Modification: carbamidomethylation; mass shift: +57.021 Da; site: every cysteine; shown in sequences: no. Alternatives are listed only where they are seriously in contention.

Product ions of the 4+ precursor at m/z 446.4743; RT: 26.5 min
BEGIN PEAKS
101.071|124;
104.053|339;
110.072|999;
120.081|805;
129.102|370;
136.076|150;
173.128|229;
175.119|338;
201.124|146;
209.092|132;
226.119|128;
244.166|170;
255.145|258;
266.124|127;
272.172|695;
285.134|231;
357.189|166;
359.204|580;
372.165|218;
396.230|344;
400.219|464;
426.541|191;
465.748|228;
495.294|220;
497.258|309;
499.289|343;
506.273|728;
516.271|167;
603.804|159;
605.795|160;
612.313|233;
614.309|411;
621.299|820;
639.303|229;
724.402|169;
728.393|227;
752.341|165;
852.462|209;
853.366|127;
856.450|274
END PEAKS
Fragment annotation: 104.053 is immonium M; 110.072 is immonium H; 120.081 is immonium F; 173.128 is int IS-CO; 175.119 is y1+; 201.124 is int IS; 226.119 is b2-NH3+; 255.145 is y2-NH3+; 272.172 is y2+; 357.189 is b3+; 359.204 is y3+; 426.541 is b11+++; 465.748 is b8++; 506.273 is y4+; 516.271 is b9++; 621.299 is y5+; 639.303 is b11++; 752.341 is y6+
Sequences that fit:
#1 NKNISHVHTMDFSPR: 98%
Molecular formula: C76H119N25O23S
Monoisotopic mass: 1781.8631 Da
Bonds covered: 8 of 14
Observed mass: 1781.868 Da

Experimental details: The material is from Homo sapiens. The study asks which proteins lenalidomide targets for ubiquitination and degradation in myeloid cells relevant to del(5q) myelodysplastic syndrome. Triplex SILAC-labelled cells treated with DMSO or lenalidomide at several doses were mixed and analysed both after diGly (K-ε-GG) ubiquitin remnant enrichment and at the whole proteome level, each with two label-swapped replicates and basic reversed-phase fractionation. Experimental condition: extract: whole proteome; method: triplex SILAC (light/medium/heavy), basic reversed-phase fractionation, Q Exactive; silac mix: light DMSO, medium lenalidomide 1 uM, heavy lenalidomide 10 uM; fraction: 05. Digest: trypsin. Note that fragmentation was by HCD.